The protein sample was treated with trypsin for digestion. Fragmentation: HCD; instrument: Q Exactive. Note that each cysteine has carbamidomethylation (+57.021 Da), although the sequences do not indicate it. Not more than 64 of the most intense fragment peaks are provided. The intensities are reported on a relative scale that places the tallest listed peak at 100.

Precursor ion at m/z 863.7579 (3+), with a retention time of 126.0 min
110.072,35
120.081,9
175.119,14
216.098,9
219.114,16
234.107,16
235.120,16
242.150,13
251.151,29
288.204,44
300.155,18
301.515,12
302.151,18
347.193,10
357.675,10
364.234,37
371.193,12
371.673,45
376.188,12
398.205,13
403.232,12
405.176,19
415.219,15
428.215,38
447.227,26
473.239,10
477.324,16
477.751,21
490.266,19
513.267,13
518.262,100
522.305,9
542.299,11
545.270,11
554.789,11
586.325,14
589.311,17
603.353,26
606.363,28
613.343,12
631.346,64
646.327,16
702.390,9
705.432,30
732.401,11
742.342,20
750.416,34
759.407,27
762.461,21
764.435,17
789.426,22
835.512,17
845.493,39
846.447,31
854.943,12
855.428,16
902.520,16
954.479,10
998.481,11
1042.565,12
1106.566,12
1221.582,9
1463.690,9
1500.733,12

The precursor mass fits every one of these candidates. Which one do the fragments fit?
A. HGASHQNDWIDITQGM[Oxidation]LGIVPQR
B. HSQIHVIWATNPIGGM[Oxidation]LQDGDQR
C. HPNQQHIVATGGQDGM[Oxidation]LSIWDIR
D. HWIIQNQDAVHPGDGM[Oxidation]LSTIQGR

Candidate C, HPNQQHIVATGGQDGM[Oxidation]LSIWDIR. Counting the matched b and y ions gives 1 for A, 2 for B, 18 for C and 2 for D.

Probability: 0.99
Identified fragments:
110.07	H immonium
175.12	y(1)
216.10	internal TGG
235.12	b(2)
288.20	y(2)
371.67	b(6)++
403.23	y(3)
428.22	b(7)++
477.75	b(8)++
513.27	b(9)++
545.27	y(9)-NH3++
554.79	b(10)-H2O++
589.31	y(4)
702.39	y(5)
742.34	b(6)
789.43	y(6)
855.43	b(7)
902.52	y(7)
954.48	b(8)
1042.57	y(9)-CH4SO
1106.57	y(9)
1221.58	y(10)
1463.69	y(13)